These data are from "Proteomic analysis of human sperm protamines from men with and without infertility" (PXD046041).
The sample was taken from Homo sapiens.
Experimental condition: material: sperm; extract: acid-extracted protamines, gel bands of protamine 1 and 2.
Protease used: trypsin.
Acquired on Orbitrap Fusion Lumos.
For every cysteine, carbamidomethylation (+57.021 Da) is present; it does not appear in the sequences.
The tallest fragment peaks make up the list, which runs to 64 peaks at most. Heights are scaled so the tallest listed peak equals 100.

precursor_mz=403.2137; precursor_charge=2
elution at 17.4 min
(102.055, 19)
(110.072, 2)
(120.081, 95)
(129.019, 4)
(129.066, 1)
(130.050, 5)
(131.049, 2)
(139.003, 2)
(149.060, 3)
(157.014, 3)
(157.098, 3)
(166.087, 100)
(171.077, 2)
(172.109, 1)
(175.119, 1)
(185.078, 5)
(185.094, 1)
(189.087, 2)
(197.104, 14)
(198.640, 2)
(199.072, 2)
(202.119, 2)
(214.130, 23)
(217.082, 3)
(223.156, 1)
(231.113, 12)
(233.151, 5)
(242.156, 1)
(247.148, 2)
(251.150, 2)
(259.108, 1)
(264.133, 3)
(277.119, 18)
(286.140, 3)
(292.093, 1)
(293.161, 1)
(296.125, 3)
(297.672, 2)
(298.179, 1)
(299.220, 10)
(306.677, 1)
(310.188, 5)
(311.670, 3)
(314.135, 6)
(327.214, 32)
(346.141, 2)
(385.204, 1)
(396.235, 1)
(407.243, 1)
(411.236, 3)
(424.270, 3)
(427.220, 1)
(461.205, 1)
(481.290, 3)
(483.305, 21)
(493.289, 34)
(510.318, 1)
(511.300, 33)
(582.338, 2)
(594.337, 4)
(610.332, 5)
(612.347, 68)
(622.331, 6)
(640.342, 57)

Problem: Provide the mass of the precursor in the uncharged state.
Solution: By the relation M = (m/z − 1.00728) × 2, M is 804.413 Da.

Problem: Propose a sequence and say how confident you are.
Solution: {"GRLPSEF": 0.95}

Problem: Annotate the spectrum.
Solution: 166.087 = y1, 214.130 = b2, 327.214 = b3, 424.270 = b4, 511.300 = b5, 640.342 = b6, 277.119 = y2-H2O, 461.205 = y4-H2O, 197.104 = b2-NH3, 310.188 = b3-NH3, 407.243 = b4-NH3, 493.289 = b5-H2O, 247.148 = b5-H2O++, 622.331 = b6-H2O, 311.670 = b6-H2O++, 299.220 = a3, 483.305 = a5, 612.347 = a6, 157.098 = int PS-CO, 185.094 = int PS, 189.087 = int SE-CO, 199.072 = int SE-H2O, 217.082 = int SE, 296.125 = int PSE-H2O, 298.179 = int LPS, 314.135 = int PSE, 427.220 = int LPSE, 102.055 = immonium E, 120.081 = immonium F

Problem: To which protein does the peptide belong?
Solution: Semenogelin-1 (SEMG1, P04279), residues 30 to 36.

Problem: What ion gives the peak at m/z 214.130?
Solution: The identity of the m/z 214.130 peak is b2: the first 2 residues (GR), charge 1+.

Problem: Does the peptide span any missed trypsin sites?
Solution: 1 in total, after R2.